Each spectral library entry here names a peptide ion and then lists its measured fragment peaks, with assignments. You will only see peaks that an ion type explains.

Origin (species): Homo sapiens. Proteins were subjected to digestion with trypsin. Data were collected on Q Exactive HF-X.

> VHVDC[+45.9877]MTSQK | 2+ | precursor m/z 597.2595
104.053 (0.267) (Imm-M)
110.072 (0.414) (Imm-H)
129.102 (0.388) (y_1-H2O)
147.112 (0.357) (y_1)
209.139 (0.361) (a_2)
237.134 (1.000) (b_2)
275.172 (0.254) (y_2)
547.728 (0.601) (y_9^2)
858.314 (0.304) (y_7)
957.381 (0.668) (y_8)
Est. probability: 99%

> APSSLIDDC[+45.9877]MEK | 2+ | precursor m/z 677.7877
141.102 (0.433) (a_2)
147.114 (0.304) (y_1)
169.097 (0.551) (b_2)
185.092 (0.299) (internal PS)
642.273 (0.613) (y_11^2)
786.247 (0.422) (y_6)
899.326 (1.000) (y_7)
1012.417 (0.435) (y_8)
1099.450 (0.489) (y_9)
1186.472 (0.703) (y_10)
Est. probability: 99%

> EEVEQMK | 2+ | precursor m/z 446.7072
101.071 (0.224) (Imm-Q)
102.055 (0.642) (a_1)
104.053 (0.187) (Imm-M)
129.102 (0.982) (y_1-H2O)
130.086 (0.584) (y_1-NH3)
147.113 (1.000) (y_1)
231.096 (0.365) (a_2)
241.081 (0.335) (b_2-H2O)
278.152 (0.524) (y_2)
388.200 (0.265) (y_3-H2O)
389.186 (0.380) (y_3-NH3)
406.209 (0.193) (y_3)
517.242 (0.392) (y_4-H2O)
535.255 (0.341) (y_4)
634.317 (0.171) (y_5)
Est. probability: 99%

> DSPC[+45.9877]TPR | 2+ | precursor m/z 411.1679
112.087 (0.189) (Imm-R-NH3)
158.092 (0.408) (y_1-NH3)
175.071 (0.368) (a_2)
175.119 (1.000) (y_1)
255.145 (0.436) (y_2-NH3)
272.170 (0.206) (y_2)
301.130 (0.087) (y_5-H2O^2)
373.220 (0.078) (y_3)
522.216 (0.549) (y_4)
619.264 (0.162) (y_5)
Est. probability: 98%